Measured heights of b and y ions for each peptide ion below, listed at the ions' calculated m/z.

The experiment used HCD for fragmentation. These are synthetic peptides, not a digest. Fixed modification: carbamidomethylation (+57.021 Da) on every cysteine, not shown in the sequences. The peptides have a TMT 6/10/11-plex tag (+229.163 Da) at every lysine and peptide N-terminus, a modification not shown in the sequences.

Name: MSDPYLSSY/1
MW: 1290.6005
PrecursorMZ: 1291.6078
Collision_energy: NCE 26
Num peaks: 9
361.211 5 b_1
448.243 4 b_2
563.270 100 b_3
660.322 2 b_4
729.345 7 y_6
823.386 19 b_5
936.470 32 b_6
1023.502 20 b_7
1110.534 9 b_8

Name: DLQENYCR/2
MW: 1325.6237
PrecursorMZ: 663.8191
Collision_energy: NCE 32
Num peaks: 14
175.119 79 y_1
335.150 13 y_2
345.197 100 b_1
458.281 42 b_2
498.213 11 y_3
586.340 61 b_3
612.256 68 y_4
715.382 78 b_4
741.298 21 y_5
829.425 84 b_5
869.357 29 y_6
982.441 86 y_7
992.489 51 b_6
1152.519 30 b_7

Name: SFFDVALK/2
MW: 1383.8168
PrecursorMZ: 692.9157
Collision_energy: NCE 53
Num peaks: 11
317.202 100 b_1
376.276 40 y_1
464.271 37 b_2
489.360 12 y_2
560.397 11 y_3
611.339 14 b_3
659.465 3 y_4
726.366 91 b_4
774.492 1 y_5
825.434 6 b_5
896.472 2 b_6

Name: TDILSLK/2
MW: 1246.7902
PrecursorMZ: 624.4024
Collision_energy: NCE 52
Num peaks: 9
331.218 12 b_1
376.276 16 y_1
446.245 100 b_2
489.360 5 y_2
559.329 16 b_3
576.392 6 y_3
672.413 6 b_4
689.476 2 y_4
759.445 3 b_5

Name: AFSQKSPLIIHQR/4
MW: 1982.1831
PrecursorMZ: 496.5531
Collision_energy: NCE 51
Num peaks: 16
175.119 62 y_1
220.622 17 y_3^2
301.207 100 b_1
303.178 33 y_2
440.236 47 y_3
448.276 79 b_2
510.816 60 b_5^2
535.308 42 b_3
553.320 43 y_4
554.332 41 b_6^2
602.858 3 b_7^2
659.400 2 b_8^2
663.366 19 b_4
666.405 19 y_5
779.489 8 y_6
876.541 3 y_7

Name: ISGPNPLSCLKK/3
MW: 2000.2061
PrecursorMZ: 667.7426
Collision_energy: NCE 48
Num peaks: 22
343.254 100 b_1
367.270 4 y_2^2
376.276 74 y_1
423.812 4 y_3^2
430.286 64 b_2
487.308 99 b_3
503.828 4 y_4^2
547.344 7 y_5^2
584.361 6 b_4
603.886 2 y_6^2
652.412 12 y_7^2
698.403 88 b_5
733.534 13 y_2
795.456 4 b_6
846.618 5 y_3
908.540 5 b_7
995.572 2 b_8
1006.648 5 y_4
1093.680 11 y_5
1155.603 2 b_9
1206.764 3 y_6
1303.817 4 y_7

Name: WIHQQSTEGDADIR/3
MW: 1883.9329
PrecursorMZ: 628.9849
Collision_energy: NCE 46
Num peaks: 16
175.119 40 y_1
288.203 100 y_2
333.700 7 b_3^2
397.729 13 b_4^2
403.230 1 y_3
416.250 84 b_1
461.758 2 b_5^2
474.267 9 y_4
529.334 60 b_2
589.294 1 y_5
646.315 5 y_6
666.393 20 b_3
775.358 2 y_7
794.451 3 b_4
876.406 2 y_8
963.438 2 y_9

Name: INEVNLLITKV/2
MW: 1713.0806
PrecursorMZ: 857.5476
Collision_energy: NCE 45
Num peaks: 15
343.254 50 b_1
457.297 48 b_2
475.344 25 y_2
576.392 39 y_3
586.340 100 b_3
685.408 36 b_4
689.476 18 y_4
799.451 91 b_5
802.560 11 y_5
912.535 41 b_6
915.644 3 y_6
1025.619 16 b_7
1029.687 4 y_7
1138.703 4 b_8
1239.751 1 b_9

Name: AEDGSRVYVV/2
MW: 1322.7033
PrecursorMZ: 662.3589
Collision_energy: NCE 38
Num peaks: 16
118.086 3 y_1
217.155 16 y_2
301.207 24 b_1
380.218 5 y_3
423.219 58 b_6^2
430.250 21 b_2
472.754 9 b_7^2
545.277 84 b_3
554.285 44 b_8^2
602.298 11 b_4
603.819 40 b_9^2
635.388 3 y_5
689.330 9 b_5
779.441 100 y_7
894.468 19 y_8
1023.511 17 y_9

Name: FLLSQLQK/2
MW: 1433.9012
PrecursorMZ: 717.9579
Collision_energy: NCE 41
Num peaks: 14
376.276 55 y_1
377.239 100 b_1
490.323 77 b_2
504.334 33 y_2
603.407 40 b_3
617.418 25 y_3
690.439 26 b_4
745.477 10 y_4
818.497 28 b_5
832.509 28 y_5
931.581 12 b_6
945.593 14 y_6
1058.677 8 y_7
1059.640 9 b_7

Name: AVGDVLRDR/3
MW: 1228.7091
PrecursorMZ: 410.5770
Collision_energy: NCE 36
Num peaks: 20
175.119 46 y_1
223.627 2 y_3^2
280.169 6 y_4^2
290.146 11 y_2
301.207 21 b_1
329.703 100 y_5^2
387.217 3 y_6^2
400.276 11 b_2
415.728 4 y_7^2
457.297 15 b_3
465.262 10 y_8^2
470.793 3 b_7^2
528.306 8 b_8^2
559.331 1 y_4
572.324 71 b_4
658.399 1 y_5
671.393 8 b_5
773.426 1 y_6
784.477 1 b_6
830.448 2 y_7

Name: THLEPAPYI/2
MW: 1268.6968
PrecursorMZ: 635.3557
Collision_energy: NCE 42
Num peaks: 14
132.102 3 y_1
295.165 31 y_2
331.218 20 b_1
355.705 49 b_4^2
392.218 22 y_3
404.232 44 b_5^2
439.750 8 b_6^2
463.255 1 y_4
468.277 100 b_2
488.277 2 b_7^2
581.361 41 b_3
710.403 68 b_4
807.456 18 b_5
878.493 16 b_6

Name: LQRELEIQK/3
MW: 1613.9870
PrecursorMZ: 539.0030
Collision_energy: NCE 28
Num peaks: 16
252.671 8 y_2^2
309.213 12 y_3^2
314.211 18 b_3^2
343.254 10 b_1
376.276 33 y_1
378.732 22 b_4^2
435.274 12 b_5^2
471.313 6 b_2
499.795 100 b_6^2
504.334 52 y_2
556.337 29 b_7^2
572.848 5 y_7^2
617.418 41 y_3
620.367 20 b_8^2
636.877 13 y_8^2
746.461 11 y_4